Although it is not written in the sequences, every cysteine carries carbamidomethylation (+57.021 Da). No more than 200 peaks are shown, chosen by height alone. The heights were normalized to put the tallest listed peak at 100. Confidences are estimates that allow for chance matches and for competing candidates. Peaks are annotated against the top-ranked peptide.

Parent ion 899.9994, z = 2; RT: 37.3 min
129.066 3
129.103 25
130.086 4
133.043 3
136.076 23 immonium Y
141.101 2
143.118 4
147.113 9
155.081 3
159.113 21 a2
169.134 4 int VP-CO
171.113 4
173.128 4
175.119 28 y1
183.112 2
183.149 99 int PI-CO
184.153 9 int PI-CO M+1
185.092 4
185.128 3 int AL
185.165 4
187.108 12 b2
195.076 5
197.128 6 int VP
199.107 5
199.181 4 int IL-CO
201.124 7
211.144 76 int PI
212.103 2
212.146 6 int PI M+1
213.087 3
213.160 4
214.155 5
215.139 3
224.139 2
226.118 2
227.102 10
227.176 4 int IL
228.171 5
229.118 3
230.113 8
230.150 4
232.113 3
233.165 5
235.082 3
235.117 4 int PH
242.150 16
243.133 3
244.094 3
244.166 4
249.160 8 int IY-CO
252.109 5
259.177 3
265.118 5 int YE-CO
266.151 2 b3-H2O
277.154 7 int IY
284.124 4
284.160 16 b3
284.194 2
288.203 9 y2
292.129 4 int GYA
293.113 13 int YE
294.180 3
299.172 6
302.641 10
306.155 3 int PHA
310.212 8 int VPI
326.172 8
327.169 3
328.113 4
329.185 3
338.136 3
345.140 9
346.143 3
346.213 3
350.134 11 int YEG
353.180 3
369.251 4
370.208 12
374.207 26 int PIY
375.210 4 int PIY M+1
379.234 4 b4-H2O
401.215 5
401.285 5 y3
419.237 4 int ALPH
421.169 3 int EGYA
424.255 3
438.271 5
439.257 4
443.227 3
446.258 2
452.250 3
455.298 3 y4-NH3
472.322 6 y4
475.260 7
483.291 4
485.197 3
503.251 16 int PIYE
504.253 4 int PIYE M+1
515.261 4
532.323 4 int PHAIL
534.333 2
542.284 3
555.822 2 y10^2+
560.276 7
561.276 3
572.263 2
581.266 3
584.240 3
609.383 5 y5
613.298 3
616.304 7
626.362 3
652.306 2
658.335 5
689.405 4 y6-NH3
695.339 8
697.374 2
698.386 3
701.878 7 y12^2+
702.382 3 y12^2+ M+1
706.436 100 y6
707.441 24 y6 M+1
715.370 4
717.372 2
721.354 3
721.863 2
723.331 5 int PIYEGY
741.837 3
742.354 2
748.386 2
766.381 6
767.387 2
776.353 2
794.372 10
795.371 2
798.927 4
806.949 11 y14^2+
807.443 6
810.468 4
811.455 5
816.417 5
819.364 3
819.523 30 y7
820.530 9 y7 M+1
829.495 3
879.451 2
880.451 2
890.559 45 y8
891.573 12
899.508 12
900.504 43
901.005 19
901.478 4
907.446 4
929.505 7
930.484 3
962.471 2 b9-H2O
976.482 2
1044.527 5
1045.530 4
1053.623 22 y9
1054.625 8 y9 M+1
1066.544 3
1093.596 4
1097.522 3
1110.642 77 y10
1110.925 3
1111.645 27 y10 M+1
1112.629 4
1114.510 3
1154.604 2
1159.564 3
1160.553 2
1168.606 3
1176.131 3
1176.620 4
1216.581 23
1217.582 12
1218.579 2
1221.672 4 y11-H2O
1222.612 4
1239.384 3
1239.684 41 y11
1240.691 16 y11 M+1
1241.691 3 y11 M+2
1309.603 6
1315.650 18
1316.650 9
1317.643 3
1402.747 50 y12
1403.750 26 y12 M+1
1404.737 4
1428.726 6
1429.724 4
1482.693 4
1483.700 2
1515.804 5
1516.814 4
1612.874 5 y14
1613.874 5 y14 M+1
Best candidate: SVPIYEGYALPHAILR
Est. probability: 0.99
Elemental formula: C85H131N21O22
Calculated mass: 1797.9778 Da
Error: +3.6 ppm
Share of listed intensity explained: 59%
Bond coverage: 14 of 15
Precursor neutral mass: 1797.984 Da
Cleavage: one end was not made by the enzyme
Residues whose order the peaks leave open: S1-V2

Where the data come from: Sample from Echinococcus multilocularis. Conditions of this sample: material: metacestode vesicle tissue; method: nanoLC C18, Q Exactive, data-dependent label-free. Proteins were subjected to digestion with trypsin. Frag. method: HCD.